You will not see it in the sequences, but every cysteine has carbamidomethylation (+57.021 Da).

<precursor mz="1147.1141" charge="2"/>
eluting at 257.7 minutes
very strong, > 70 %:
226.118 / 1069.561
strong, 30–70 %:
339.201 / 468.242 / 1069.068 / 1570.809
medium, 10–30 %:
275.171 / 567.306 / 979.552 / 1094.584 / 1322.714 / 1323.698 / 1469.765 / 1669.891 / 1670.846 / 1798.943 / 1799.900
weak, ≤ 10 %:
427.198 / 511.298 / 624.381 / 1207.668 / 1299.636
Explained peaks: y3 at 275.171; y5 at 511.298; y6 at 624.381; y10 at 979.552; y11 at 1094.584; y12 at 1207.668; y13 at 1322.714; y14 at 1469.765; y15 at 1570.809; y16 at 1669.891; y17 at 1798.943; y20++ at 1069.068; int(PQ) at 226.118; int(PQI) at 339.201; int(PQIE) at 468.242; y20++ iso1 at 1069.561
Candidate: GVPQIEVTFDIDANGILHVGAK
Conf.: very strong, 99%
Alternative assignments: nothing close
Calculated mass: 2292.2114 Da
Mass error: +1.0 ppm
Bond coverage: 12 of 21
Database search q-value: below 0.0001
Taxon: Pseudomonas putida
Neutral mass: 2292.214 Da
Order not fixed by the main ion series: G1-V2, P3-I5, A13-I16, H18-V19, G20-K22

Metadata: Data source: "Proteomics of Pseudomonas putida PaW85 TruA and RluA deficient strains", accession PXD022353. Species: Pseudomonas putida KT2440. Conditions of this sample: strain: PaW85 (KT2440 isogenic); material: whole cells; genotype: wild type; medium: M9 glucose + casamino acids; time: mid-log phase. Digestion was done with trypsin. Note that the instrument was LTQ Orbitrap XL.